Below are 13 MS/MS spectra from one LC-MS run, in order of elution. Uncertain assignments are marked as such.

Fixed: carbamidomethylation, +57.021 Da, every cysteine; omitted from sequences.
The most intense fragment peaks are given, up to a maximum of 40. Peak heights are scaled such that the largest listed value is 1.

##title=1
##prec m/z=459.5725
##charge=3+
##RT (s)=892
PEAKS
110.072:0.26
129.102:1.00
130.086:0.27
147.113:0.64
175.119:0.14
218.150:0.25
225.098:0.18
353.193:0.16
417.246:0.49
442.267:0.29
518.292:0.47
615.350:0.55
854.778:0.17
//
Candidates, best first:
  KSHHANSPTAGAAK (prob. 90%)
Modifications: none
Calculated mass: 1375.6957 Da
Precursor mass error: +0.0 ppm
Bond coverage: 6 of 13
Neutral mass: 1375.696 Da
Fragment annotation: 110.072 [imm. H]; 129.102 [y1-H2O+]; 130.086 [y1-NH3+]; 147.113 [y1+]; 218.150 [y2+]; 225.098 [int SH]; 353.193 [b3+]; 417.246 [y5+]; 518.292 [y6+]; 615.350 [y7+]

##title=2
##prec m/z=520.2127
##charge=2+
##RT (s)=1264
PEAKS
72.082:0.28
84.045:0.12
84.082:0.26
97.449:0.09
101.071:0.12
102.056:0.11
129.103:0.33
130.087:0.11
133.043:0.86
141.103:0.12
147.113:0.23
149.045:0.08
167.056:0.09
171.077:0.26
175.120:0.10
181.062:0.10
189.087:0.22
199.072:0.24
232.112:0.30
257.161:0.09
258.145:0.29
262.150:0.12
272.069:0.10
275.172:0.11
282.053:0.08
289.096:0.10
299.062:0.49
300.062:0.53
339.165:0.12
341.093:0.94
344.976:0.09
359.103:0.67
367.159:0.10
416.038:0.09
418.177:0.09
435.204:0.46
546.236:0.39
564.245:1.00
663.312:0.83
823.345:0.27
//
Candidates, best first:
  ESCVECQK (prob. 99%)
Modifications: only the fixed ones
Calculated mass: 1038.4110 Da
Precursor mass error: -0.2 ppm
Bond coverage: 6 of 7
Neutral mass: 1038.411 Da
Fragment annotation: 72.082 [imm. V]; 84.045 [imm. E-H2O]; 84.082 [imm. K-NH3]; 101.071 [imm. Q]; 102.056 [a1+]; 129.103 [y1-H2O+]; 130.087 [y1-NH3+]; 133.043 [imm. C(cam)]; 147.113 [y1+]; 189.087 [a2+]; 199.072 [b2-H2O+]; 257.161 [y2-H2O+]; 258.145 [y2-NH3+]; 275.172 [y2+]; 289.096 [int CQ]; 359.103 [b3-H2O+]; 418.177 [y3-NH3+]; 435.204 [y3+]; 546.236 [y4-H2O+]; 564.245 [y4+]; 663.312 [y5+]; 823.345 [y6+]

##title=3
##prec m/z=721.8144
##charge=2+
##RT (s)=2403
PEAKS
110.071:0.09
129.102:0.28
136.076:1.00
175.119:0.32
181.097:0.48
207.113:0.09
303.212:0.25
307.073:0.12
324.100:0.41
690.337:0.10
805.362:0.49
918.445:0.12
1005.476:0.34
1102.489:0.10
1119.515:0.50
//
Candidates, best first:
  YCNSLDEEEKR (prob. 99%)
Modifications: only the fixed ones
Calculated mass: 1441.6144 Da
Precursor mass error: -0.1 ppm
Bond coverage: 7 of 10
Neutral mass: 1441.614 Da
Fragment annotation: 136.076 [imm. Y]; 175.119 [y1+]; 303.212 [y2+]; 324.100 [b2+]; 690.337 [y5+]; 805.362 [y6+]; 918.445 [y7+]; 1005.476 [y8+]; 1102.489 [y9-NH3+]; 1119.515 [y9+]

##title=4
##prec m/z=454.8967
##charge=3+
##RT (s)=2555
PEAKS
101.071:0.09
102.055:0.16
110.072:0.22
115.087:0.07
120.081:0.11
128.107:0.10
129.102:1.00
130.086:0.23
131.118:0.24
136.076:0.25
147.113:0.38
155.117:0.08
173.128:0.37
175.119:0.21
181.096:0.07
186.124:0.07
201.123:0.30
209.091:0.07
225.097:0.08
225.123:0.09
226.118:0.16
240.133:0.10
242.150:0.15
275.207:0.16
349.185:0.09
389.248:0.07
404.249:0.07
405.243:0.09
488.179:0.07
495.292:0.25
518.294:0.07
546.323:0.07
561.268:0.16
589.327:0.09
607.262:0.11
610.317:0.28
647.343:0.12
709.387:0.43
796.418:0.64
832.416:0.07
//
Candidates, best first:
  IQPQM[+15.9949]DMVEKK (prob. 55%)
  IQPQMDM[+15.9949]VEKK (prob. 35%)
The fragments leave the site open.
Neutral mass: 1361.668 Da
Fragment annotation for the first candidate: 101.071 [imm. Q]; 102.055 [imm. E]; 129.102 [y1-H2O+]; 130.086 [y1-NH3+]; 147.113 [y1+]; 225.123 [b2-NH3+]; 242.150 [b2+]; 275.207 [y2+]; 404.249 [y3+]; 561.268 [y9++]; 832.416 [y7-CH4SO+]

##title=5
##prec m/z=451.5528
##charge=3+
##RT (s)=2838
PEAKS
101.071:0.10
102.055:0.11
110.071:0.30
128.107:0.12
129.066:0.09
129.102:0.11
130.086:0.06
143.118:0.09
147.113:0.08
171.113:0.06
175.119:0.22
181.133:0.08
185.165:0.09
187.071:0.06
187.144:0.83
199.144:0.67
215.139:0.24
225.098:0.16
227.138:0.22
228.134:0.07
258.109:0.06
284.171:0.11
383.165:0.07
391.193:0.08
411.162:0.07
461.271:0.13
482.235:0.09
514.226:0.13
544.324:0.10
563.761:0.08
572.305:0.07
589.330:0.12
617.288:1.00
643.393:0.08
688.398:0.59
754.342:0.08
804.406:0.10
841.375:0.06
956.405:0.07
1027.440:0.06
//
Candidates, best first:
  QVEELLM[+15.9949]AM[+15.9949]EK (prob. 90%)
Modifications: oxidation on M7 and oxidation on M9
Calculated mass: 1351.6363 Da
Precursor mass error: +0.2 ppm
Bond coverage: 3 of 10
Neutral mass: 1351.637 Da
Fragment annotation: 101.071 [a1+]; 102.055 [imm. E]; 129.102 [y1-H2O+]; 130.086 [y1-NH3+]; 147.113 [y1+]; 228.134 [b2+]; 754.342 [y6+]

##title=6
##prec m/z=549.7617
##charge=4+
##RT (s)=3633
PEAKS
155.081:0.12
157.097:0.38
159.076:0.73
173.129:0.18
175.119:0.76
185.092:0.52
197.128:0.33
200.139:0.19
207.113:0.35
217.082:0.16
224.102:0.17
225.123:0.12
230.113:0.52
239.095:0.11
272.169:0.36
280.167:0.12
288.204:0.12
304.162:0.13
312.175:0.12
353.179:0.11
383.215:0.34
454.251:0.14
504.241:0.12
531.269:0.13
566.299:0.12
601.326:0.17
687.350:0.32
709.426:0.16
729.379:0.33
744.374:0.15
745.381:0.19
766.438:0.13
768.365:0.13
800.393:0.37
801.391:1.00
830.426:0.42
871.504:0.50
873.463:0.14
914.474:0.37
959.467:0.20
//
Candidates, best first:
  SAAYNGPPASPSHETGAFAHAR (prob. 90%)
Modifications: none
Calculated mass: 2195.0144 Da
Precursor mass error: +1.5 ppm
Bond coverage: 9 of 21
Neutral mass: 2195.018 Da
Fragment annotation: 159.076 [b2+]; 175.119 [y1+]; 230.113 [b3+]; 353.179 [int PPAS]; 383.215 [y3+]; 454.251 [y4+]; 729.379 [y7+]; 768.365 [y15++]; 830.426 [y8+]; 959.467 [y9+]

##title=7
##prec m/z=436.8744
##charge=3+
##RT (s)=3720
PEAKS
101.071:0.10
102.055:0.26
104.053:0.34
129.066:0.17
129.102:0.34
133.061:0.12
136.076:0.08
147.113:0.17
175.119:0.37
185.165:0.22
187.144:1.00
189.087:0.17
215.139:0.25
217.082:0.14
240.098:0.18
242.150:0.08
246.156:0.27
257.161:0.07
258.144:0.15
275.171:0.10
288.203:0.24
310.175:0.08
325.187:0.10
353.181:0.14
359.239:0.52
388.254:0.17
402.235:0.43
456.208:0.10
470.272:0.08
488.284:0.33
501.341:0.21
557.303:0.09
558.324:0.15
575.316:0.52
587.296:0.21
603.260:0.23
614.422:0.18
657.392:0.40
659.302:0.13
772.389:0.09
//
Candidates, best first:
  DTKEEMSELAR (prob. 99%)
Modifications: none
Calculated mass: 1307.6027 Da
Precursor mass error: -1.0 ppm
Bond coverage: 7 of 10
Neutral mass: 1307.601 Da
Fragment annotation: 102.055 [imm. E]; 104.053 [imm. M]; 175.119 [y1+]; 189.087 [a2+]; 217.082 [b2+]; 246.156 [y2+]; 359.239 [y3+]; 456.208 [b4-H2O+]; 470.272 [y4-H2O+]; 488.284 [y4+]; 557.303 [y5-H2O+]; 575.316 [y5+]; 603.260 [b5+]

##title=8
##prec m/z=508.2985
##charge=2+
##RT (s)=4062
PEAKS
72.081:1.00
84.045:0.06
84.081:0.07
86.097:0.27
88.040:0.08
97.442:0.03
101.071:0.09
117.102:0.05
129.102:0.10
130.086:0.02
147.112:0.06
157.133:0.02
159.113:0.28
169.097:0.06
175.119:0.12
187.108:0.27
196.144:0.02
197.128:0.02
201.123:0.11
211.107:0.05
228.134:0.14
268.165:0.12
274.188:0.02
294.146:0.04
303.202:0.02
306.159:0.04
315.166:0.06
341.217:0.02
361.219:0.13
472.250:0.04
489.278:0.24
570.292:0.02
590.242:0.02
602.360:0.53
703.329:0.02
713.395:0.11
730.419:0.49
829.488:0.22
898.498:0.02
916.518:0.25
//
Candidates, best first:
  VSVQLQSVR (prob. 99%)
Modifications: none
Calculated mass: 1014.5822 Da
Precursor mass error: +0.2 ppm
Bond coverage: 8 of 8
Neutral mass: 1014.582 Da
Fragment annotation: 72.081 [imm. V]; 84.045 [imm. Q-NH3]; 86.097 [imm. L/I]; 101.071 [imm. Q]; 159.113 [a2+]; 169.097 [b2-H2O+]; 175.119 [y1+]; 187.108 [b2+]; 228.134 [int VQ]; 268.165 [b3-H2O+]; 274.188 [y2+]; 315.166 [int SVQ]; 341.217 [int VQL]; 361.219 [y3+]; 472.250 [y4-NH3+]; 489.278 [y4+]; 602.360 [y5+]; 713.395 [y6-NH3+]; 730.419 [y6+]; 829.488 [y7+]; 916.518 [y8+]

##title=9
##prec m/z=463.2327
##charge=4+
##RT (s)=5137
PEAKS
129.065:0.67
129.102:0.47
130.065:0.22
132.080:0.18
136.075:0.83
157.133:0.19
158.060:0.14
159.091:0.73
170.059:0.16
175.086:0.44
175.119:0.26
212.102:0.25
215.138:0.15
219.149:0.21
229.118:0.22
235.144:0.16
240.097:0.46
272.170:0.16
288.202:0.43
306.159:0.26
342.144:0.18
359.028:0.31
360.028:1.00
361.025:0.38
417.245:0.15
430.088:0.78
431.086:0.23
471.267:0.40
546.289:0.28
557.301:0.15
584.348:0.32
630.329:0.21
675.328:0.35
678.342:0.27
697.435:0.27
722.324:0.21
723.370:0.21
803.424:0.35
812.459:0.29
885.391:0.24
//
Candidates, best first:
  EQFWEQAKKEEELR (prob. 99%)
Modifications: none
Calculated mass: 1848.9006 Da
Precursor mass error: +0.6 ppm
Bond coverage: 8 of 13
Neutral mass: 1848.902 Da
Fragment annotation: 159.091 [imm. W]; 175.119 [y1+]; 240.097 [b2-H2O+]; 288.202 [y2+]; 417.245 [y3+]; 546.289 [y4+]; 557.301 [y9-NH3++]; 630.329 [y10++]; 675.328 [y5+]; 723.370 [y11++]; 803.424 [y6+]

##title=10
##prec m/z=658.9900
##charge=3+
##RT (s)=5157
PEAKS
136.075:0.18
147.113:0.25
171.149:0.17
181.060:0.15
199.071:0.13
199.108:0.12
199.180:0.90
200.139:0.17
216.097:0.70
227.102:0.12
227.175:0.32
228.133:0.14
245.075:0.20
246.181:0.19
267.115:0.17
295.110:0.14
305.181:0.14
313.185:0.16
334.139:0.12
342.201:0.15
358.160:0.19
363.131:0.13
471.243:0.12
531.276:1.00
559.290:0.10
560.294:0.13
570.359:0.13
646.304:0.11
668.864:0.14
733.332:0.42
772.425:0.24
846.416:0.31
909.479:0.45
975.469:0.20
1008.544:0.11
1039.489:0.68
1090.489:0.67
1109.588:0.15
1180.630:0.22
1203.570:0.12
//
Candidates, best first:
  SQM[+15.9949]FEGVATVHDSPVQVK (prob. 99%)
Modifications: oxidation on M3
Calculated mass: 1973.9517 Da
Precursor mass error: -1.8 ppm
Bond coverage: 11 of 17
Neutral mass: 1973.948 Da
Fragment annotation: 147.113 [y1+]; 199.071 [b2-NH3+]; 216.097 [b2+]; 228.133 [int GVA]; 246.181 [y2+]; 334.139 [int FEG]; 363.131 [b3+]; 570.359 [y5+]; 668.864 [y13++]; 772.425 [y7+]; 909.479 [y8+]; 1008.544 [y9+]; 1109.588 [y10+]; 1180.630 [y11+]

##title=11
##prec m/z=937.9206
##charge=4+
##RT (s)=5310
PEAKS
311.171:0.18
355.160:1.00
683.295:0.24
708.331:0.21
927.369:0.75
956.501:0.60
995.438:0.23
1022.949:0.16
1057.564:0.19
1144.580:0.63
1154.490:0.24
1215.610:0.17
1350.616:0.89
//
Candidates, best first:
  RYVSSDGTEKEEVTMQGM[+15.9949]PQEPVNIEDGDNYSK (prob. 30%)
  RYVSSDGTEKEEVTM[+15.9949]QGMPQEPVNIEDGDNYSK (prob. 30%)
  none of these (prob. 40%)
The fragments leave the site open.
Neutral mass: 3747.653 Da
Fragment annotation for the first candidate: 311.171 [int PVN]; 355.160 [int PQE]; 683.295 [y6+]; 708.331 [b6+]; 927.369 [y8+]; 995.438 [b9+]; 1022.949 [b18++]; 1154.490 [y10+]; 1350.616 [y12+]

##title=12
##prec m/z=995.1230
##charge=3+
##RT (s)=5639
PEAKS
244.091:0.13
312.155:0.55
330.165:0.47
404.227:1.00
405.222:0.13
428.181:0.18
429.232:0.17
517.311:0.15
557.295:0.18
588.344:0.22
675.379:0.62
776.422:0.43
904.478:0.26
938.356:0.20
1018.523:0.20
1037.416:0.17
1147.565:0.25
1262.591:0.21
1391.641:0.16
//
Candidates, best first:
  VTEVQPSDQYSMEVQDENQTSAITQR (prob. 90%)
Modifications: none
Calculated mass: 2982.3513 Da
Precursor mass error: -1.4 ppm
Bond coverage: 12 of 25
Neutral mass: 2982.347 Da
Fragment annotation: 244.091 [int DQ]; 312.155 [b3-H2O+]; 330.165 [b3+]; 404.227 [y3+]; 429.232 [b4+]; 517.311 [y4+]; 557.295 [b5+]; 588.344 [y5+]; 675.379 [y6+]; 776.422 [y7+]; 904.478 [y8+]; 1018.523 [y9+]; 1147.565 [y10+]; 1262.591 [y11+]

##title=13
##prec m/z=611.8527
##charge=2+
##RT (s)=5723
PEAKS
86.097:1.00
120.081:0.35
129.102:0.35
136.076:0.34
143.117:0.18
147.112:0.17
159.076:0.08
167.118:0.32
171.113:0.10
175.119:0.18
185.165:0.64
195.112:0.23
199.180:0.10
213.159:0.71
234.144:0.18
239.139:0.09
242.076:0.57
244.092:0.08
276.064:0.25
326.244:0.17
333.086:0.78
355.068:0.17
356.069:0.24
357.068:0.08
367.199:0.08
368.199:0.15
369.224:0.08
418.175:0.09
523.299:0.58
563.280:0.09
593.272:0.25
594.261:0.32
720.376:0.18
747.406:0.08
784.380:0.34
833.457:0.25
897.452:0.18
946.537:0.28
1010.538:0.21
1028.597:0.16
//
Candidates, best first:
  LVLLNM[+15.9949]PGPPR (prob. 99%)
Modifications: oxidation on M6
Calculated mass: 1221.6904 Da
Precursor mass error: +0.4 ppm
Bond coverage: 6 of 10
Neutral mass: 1221.691 Da
Fragment annotation: 86.097 [imm. L/I]; 175.119 [y1+]; 185.165 [a2+]; 213.159 [b2+]; 326.244 [b3+]; 369.224 [y3+]; 523.299 [y5+]; 720.376 [y7-CH4SO+]; 784.380 [y7+]; 833.457 [y8-CH4SO+]; 897.452 [y8+]; 1010.538 [y9+]

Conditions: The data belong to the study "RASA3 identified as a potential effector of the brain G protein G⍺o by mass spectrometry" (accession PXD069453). Species of origin: Mus musculus. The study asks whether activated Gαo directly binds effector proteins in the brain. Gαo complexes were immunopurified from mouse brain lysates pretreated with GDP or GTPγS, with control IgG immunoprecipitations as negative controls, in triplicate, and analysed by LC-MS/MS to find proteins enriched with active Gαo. The sample: material: whole brain lysate immunoprecipitate; treatment: control IgG IP; extract: gel plug in-gel tryptic digest. Cleaved with trypsin. The mass spectrometer was Q Exactive Plus.